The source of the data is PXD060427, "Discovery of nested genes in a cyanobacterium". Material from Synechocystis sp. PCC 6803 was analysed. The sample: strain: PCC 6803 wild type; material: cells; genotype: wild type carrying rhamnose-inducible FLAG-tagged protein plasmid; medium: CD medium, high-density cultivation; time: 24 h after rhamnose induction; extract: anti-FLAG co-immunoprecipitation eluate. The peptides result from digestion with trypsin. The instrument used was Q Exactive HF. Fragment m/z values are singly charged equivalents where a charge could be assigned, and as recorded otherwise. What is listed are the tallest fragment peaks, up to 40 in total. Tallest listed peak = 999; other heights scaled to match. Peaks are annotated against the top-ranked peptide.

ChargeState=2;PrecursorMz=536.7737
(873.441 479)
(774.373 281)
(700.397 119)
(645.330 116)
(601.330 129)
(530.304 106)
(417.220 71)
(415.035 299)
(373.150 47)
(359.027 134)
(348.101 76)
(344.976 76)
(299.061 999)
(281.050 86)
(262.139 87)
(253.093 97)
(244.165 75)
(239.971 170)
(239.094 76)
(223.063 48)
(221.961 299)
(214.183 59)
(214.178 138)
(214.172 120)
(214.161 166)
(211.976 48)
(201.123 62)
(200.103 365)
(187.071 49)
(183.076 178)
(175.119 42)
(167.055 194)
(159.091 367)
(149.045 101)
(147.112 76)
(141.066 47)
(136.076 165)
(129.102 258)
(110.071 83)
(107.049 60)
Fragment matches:
- 175.119: y1 +R
- 417.220: y4 +NGA
- 530.304: y5 +I
- 645.330: y6 +D
- 774.373: y7 +E
- 873.441: y8 +V
- 200.103: b2 +AQ
- 183.076: b2-17
Call: AQVEDINGAR
Confidence: very strong
Mods: none; Monoisotopic mass: 1071.5309 Da; Cleavages seen: 6 of 9; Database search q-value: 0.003; Neutral mass: 1071.533 Da; Residues the ladder does not order: A1-Q2, N7-A9